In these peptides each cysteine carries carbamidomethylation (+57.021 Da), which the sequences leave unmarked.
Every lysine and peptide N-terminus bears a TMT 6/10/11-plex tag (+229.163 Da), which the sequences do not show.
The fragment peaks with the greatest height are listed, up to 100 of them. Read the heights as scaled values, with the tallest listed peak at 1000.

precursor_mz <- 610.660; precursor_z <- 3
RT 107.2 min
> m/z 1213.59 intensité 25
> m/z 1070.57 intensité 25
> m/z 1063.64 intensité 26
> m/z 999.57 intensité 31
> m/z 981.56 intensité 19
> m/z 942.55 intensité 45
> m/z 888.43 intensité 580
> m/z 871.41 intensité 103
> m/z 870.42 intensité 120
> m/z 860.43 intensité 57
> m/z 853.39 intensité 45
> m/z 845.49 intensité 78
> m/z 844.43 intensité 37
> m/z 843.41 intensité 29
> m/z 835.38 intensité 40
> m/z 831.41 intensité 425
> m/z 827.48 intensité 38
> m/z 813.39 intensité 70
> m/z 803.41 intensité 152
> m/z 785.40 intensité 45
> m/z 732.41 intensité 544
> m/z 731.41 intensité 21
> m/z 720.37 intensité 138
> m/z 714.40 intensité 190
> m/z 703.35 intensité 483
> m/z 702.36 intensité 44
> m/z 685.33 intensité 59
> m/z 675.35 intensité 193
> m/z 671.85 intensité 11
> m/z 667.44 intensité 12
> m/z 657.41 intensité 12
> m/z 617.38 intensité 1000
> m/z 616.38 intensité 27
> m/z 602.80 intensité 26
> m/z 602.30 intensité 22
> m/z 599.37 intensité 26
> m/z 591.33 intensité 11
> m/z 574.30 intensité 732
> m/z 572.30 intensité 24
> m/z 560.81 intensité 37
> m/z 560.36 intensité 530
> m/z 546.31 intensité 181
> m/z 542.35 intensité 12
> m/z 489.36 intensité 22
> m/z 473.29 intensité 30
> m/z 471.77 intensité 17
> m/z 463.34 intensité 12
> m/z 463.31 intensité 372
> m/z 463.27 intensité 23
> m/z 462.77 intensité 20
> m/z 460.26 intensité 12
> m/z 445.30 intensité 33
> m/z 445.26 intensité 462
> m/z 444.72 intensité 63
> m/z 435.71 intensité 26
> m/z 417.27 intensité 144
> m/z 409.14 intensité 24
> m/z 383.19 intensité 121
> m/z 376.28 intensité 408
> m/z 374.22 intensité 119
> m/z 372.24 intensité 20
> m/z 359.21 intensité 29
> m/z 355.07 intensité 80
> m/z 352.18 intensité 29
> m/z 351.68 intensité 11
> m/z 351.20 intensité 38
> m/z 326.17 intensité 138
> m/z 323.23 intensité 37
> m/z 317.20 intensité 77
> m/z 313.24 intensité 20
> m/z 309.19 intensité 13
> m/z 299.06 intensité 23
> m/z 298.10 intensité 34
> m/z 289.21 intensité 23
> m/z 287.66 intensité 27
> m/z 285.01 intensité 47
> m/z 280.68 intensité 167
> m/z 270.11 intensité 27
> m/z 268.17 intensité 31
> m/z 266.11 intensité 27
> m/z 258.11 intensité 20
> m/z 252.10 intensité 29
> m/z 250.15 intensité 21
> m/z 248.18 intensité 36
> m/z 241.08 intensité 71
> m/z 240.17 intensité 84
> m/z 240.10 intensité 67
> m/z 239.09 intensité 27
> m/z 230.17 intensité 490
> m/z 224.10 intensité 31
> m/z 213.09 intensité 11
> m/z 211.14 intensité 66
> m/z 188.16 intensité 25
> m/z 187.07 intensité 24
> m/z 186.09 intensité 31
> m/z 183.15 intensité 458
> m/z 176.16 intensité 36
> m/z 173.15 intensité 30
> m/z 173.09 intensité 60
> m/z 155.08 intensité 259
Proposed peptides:
  SGAEEQGPIDGPSK: 0.99
Modified residues: only the fixed ones
Molecular formula: C72[13C]8H130N18[15N]2O28
Monoisotopic mass: 1828.9573 Da
Intensity explained: 84%
Protein match: Trans-Golgi network integral membrane protein 2 (TGOLN2, O43493)
Species: Homo sapiens
Observed mass: 1828.958 Da
Assignments: 155.08 = GP internal | 183.15 = PI-28 internal | 186.09 = QG internal | 211.14 = PI internal | 230.17 = tag ion | 240.10 = EQ-18 internal | 258.11 = EQ internal | 268.17 = GPI internal | 270.11 = DGP internal | 280.68 = y3^2+ | 289.21 = a1 | 309.19 = y4^2+ | 317.20 = b1 | 326.17 = PID internal | 374.22 = b2 | 376.28 = y1 | 383.19 = GPID internal | 417.27 = a3 | 445.26 = b3 | 445.30 = y2-18 | 462.77 = y7-18^2+ | 463.31 = y2 | 471.77 = y7^2+ | 542.35 = y3-18 | 546.31 = a4 | 560.36 = y3 | 574.30 = b4 | 599.37 = y4-18 | 617.38 = y4 | 675.35 = a5 | 685.33 = b5-18 | 703.35 = b5 | 714.40 = y5-18 | 732.41 = y5 | 803.41 = a6 | 813.39 = b6-18 | 827.48 = y6-18 | 831.41 = b6 | 845.49 = y6 | 860.43 = a7 | 870.42 = b7-18 | 871.41 = b7-17 | 888.43 = b7 | 942.55 = y7 | 981.56 = y8-18 | 999.57 = y8 | 1213.59 = b10

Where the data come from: Derived from Homo sapiens. Sample conditions: material: lung tissue; clinical group: never-smoker lung adenocarcinoma without EGFR or ALK alteration; extract: tryptic peptides, high-pH reversed-phase fraction, global proteome; fraction: 15. The protein sample was treated with trypsin for digestion. MS2 spectra: HCD, acquired on Q Exactive.